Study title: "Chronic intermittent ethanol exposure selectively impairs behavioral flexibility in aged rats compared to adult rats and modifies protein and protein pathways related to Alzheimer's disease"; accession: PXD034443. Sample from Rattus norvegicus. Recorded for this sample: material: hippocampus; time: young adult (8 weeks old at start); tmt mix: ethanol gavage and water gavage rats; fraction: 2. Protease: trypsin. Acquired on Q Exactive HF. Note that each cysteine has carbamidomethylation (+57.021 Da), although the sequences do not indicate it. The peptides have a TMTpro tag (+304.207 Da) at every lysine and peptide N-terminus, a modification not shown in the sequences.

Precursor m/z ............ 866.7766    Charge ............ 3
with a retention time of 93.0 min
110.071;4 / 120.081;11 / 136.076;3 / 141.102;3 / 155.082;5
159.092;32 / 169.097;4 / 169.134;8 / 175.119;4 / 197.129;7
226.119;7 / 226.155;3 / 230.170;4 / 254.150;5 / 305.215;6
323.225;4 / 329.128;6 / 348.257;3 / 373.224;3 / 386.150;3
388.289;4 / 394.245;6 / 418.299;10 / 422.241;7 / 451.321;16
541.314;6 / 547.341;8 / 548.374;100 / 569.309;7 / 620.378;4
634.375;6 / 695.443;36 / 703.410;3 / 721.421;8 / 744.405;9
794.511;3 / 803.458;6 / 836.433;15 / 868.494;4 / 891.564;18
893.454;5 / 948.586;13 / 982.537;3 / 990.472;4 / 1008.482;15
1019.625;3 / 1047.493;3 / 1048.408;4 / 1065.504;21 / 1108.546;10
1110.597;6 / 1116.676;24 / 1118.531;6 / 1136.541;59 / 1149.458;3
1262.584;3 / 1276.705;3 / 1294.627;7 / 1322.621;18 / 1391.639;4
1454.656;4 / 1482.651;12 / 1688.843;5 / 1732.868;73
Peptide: LESSDGDGAWCPAGPVFPK - 0.99
Formula: C104[13C]14H178N24[15N]4O35S
Explained intensity: 75%
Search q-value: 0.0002
Organism: Rattus norvegicus
Precursor neutral mass: 2597.308 Da
Stretches of unproven order: S4-D5
Matched peaks:
  120.081 imm(F)
  141.102 internal PA-28
  155.082 internal GP
  159.092 imm(W)
  169.097 internal PA
  169.134 internal PV-28
  197.129 internal PV
  226.119 internal PAG
  254.150 internal GPV
  305.215 tag ion
  329.128 internal CPA
  386.150 internal CPAG
  418.299 b1
  422.241 internal PAGPV
  451.321 y1
  547.341 b2
  548.374 y2
  569.309 internal PAGPVF
  634.375 b3
  695.443 y3
  794.511 y4
  836.433 b5
  891.564 y5
  893.454 b6
  948.586 y6
  990.472 b7-18
  1008.482 b7
  1019.625 y7
  1047.493 b8-18
  1065.504 b8
  1108.546 a9
  1116.676 y8
  1118.531 b9-18
  1136.541 b9
  1276.705 y9
  1294.627 a10
  1322.621 b10
  1454.656 a11
  1482.651 b11
  1688.843 y13-17